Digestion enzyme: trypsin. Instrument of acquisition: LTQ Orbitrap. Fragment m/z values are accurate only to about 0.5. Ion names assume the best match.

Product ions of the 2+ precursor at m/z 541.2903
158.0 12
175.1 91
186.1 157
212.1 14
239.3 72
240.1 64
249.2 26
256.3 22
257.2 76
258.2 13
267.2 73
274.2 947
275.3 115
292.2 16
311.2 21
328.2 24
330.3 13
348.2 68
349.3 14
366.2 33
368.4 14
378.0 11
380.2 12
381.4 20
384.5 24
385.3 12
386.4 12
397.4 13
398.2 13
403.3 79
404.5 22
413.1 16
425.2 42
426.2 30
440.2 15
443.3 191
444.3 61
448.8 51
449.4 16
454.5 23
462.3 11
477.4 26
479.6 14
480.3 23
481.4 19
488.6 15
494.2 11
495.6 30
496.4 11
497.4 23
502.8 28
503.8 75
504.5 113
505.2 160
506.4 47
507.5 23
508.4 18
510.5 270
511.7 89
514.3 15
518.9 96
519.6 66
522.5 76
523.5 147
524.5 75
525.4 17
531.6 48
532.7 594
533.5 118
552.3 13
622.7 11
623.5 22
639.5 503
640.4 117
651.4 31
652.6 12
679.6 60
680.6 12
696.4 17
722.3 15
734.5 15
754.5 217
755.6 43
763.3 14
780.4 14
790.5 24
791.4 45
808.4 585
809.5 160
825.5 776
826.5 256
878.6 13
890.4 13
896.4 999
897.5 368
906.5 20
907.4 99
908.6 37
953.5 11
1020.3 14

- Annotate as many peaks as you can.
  {"y1+": 175.1, "b1+": 186.1, "b2-H2O+": 239.3, "y2-H2O+": 256.3, "y2+": 274.2, "b3-NH3+": 311.2, "b3+": 328.2, "y3+": 403.3, "y3+ M+1": 404.5, "b4-H2O+": 425.2, "b4+": 443.3, "b4+ M+1": 444.3, "y8++": 448.8, "prec-H2O++": 532.7, "y5+": 639.5, "y5+ M+1": 640.4, "a6+": 651.4, "y6+": 754.5, "y6+ M+1": 755.6, "b7-H2O+": 790.5, "b7-NH3+": 791.4, "b7+": 808.4, "b7+ M+1": 809.5, "y7+": 825.5, "y7+ M+1": 826.5, "y8+": 896.4, "y8+ M+1": 897.5, "b8+": 907.4, "b8+ M+1": 908.6}

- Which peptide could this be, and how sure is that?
  * [Carbamidomethyl]-KAADVHEVR (probable)

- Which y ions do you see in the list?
  y1, y2, y3, y5, y6, y7 and y8.

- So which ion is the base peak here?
  m/z 896.4 corresponds to y8+, i.e. the last 8 residues (AADVHEVR), charge 1+.

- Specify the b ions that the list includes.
  b1, b3, b4, b7 and b8.